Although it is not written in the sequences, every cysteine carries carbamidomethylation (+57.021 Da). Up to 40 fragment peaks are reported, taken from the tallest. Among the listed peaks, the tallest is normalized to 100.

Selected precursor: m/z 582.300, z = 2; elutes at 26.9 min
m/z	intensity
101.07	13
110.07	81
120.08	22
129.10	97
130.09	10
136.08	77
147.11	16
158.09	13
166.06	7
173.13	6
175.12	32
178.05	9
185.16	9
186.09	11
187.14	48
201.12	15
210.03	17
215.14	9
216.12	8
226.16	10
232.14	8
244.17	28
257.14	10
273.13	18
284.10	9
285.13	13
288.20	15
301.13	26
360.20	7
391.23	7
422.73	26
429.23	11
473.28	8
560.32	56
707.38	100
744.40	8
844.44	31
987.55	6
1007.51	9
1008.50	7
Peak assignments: 175.12 is y1 +R, 232.14 is y2 +G, 360.20 is y3 +Q, 473.28 is y4 +I, 560.32 is y5 +S, 707.38 is y6 +F, 844.44 is y7 +H, 422.73 is y7++, 1007.51 is y8 +Y, 158.09 is y1-NH3, 129.10 is a2, 173.13 is SI-CO internal, 186.09 is QG internal, 201.12 is SI internal, 273.13 is YH-CO internal, 285.13 is HF internal, 301.13 is YH internal, 101.07 is imm. Q, 110.07 is imm. H, 120.08 is imm. F, 136.08 is imm. Y
Best hit: GVYHFSIQGR - almost certain
Molecular formula: C53H78N16O14
Theoretical neutral mass: 1162.5883 Da
Precursor neutral mass: 1162.585 Da
Residues whose order the peaks leave open: G1-V2

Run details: Sample source (organism): Homo sapiens. Sample conditions: material: ejaculated spermatozoa. Protease: trypsin. Fragmentation technique: HCD.